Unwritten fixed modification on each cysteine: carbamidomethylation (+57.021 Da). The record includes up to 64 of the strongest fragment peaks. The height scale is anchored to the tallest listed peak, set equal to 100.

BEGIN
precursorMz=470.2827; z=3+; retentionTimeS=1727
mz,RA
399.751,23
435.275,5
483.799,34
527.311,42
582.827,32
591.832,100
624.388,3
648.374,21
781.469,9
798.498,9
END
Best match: LIESPAPGIISRR (prob. 0.99)
Mods: none; Monoisotopic mass: 1407.8198 Da; Precursor mass error: +4.6 ppm; Matched intensity: 99%; Neutral mass: 1407.826 Da; Order not shown by the fragments: P7-R13
Peak identities: 399.751 = y7^2 | 435.275 = y8^2 | 483.799 = y9^2 | 527.311 = y10^2 | 582.827 = y11-18^2 | 591.832 = y11^2 | 648.374 = y12^2 | 781.469 = y7-17 | 798.498 = y7

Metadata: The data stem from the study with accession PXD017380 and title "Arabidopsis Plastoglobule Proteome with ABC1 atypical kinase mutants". The sample was obtained from Arabidopsis thaliana. Experimental condition: strain: Col-0; time: 2.5 weeks growth; medium: soil, 16 hour photoperiod. Digest: trypsin. Acquired on Q Exactive.